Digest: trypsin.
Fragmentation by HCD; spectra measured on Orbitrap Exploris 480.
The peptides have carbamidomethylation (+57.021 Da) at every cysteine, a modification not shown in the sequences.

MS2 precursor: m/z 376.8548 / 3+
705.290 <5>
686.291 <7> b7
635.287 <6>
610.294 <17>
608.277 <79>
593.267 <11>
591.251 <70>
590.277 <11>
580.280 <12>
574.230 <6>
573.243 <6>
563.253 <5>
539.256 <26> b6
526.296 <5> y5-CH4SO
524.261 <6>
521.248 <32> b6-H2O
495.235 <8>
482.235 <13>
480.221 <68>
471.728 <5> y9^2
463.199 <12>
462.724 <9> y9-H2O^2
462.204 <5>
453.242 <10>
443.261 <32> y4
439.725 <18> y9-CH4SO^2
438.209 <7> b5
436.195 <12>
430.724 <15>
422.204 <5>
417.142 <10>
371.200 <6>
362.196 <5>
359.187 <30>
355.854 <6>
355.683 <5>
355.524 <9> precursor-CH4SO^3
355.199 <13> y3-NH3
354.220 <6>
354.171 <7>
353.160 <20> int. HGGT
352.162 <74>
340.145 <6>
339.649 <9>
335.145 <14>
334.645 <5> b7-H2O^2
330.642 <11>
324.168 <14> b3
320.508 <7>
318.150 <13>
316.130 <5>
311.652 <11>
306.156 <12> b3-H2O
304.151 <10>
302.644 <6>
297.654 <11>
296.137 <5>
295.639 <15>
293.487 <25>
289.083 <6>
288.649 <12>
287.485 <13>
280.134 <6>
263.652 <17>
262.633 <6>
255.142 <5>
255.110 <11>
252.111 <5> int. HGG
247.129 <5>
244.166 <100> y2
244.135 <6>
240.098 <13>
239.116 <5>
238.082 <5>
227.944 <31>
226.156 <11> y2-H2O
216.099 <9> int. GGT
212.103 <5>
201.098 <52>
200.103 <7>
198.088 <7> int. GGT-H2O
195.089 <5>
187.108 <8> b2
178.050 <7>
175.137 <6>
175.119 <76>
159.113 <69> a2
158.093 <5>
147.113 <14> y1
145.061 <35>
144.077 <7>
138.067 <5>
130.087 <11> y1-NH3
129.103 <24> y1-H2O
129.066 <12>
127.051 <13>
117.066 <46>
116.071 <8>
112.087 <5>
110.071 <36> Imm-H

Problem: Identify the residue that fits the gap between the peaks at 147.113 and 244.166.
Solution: They sit 97.053 apart, and that matches proline (P) (residue mass 97.053).

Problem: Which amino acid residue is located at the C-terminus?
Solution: Lysine [K].

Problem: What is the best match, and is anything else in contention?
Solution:
  SVHGGTM(+15.99)AQPK: 0.99

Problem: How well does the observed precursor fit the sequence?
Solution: Calculation gives m/z 376.8537, hence an error of +2.9 ppm.

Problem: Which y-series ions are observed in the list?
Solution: y1, y2, y4 and y9.

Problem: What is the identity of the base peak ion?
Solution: m/z 244.166 corresponds to y2, i.e. the last 2 residues (PK), charge 1+.